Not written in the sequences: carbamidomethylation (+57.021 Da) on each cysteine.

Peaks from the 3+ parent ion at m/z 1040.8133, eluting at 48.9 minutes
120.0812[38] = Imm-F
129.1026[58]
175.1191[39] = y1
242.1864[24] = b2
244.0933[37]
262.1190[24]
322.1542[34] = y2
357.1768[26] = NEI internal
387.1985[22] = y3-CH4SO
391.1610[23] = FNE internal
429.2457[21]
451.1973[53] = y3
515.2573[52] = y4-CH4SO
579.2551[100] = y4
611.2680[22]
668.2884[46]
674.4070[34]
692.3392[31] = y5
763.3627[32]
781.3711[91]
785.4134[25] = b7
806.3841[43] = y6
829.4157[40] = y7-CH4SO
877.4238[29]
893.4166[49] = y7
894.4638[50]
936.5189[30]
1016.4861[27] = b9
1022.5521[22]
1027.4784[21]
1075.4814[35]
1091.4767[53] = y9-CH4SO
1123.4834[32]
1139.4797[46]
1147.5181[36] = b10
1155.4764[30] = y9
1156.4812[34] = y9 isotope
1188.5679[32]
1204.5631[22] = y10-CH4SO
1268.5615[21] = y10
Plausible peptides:
1) LKEAQNTCAMLTTFNEIDM(ox)SNIQEM(ox)R - confident, 98%
Modified residues: oxidation on M19 and oxidation on M25; Chemical formula: C127H210N36O47S4; Calculated mass: 3119.4032 Da; Precursor error: +4.8 ppm; Matched intensity: 55%; Cleavages seen: 13 of 25; Organism: Homo sapiens

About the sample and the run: Conditions of this sample: material: SDS-PAGE gel band of immunoprecipitate; treatment: immunoprecipitation with monoclonal antibody; extract: antibody pull-down, in-gel digest. Digest: trypsin. Fragment ions were generated by HCD.